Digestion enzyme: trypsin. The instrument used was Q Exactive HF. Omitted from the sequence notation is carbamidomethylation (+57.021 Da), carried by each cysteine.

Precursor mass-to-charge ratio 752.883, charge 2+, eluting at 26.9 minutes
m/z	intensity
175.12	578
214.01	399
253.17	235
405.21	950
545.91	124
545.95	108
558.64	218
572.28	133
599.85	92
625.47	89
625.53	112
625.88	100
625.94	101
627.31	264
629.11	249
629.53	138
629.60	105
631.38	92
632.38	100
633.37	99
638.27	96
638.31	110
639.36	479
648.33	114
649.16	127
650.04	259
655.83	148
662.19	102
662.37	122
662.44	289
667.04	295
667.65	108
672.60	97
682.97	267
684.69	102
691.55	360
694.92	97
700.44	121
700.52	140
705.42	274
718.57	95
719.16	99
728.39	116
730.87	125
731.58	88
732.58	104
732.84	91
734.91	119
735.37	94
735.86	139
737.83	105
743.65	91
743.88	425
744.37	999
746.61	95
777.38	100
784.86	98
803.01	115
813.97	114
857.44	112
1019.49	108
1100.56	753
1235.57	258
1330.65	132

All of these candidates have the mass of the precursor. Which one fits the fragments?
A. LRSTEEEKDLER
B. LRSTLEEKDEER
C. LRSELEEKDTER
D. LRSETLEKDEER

(C)

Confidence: confident, 99%
Matched peaks: 175.12 -> y1+ | 253.17 -> b2-NH3+ | 405.21 -> y3+ | 648.33 -> y5+ | 728.39 -> b6+ | 743.88 -> prec-H2O++ | 744.37 -> prec-NH3++ | 777.38 -> y6+ | 857.44 -> b7+ | 1019.49 -> y8+ | 1100.56 -> b9+ | 1235.57 -> y10+ | 1330.65 -> b11+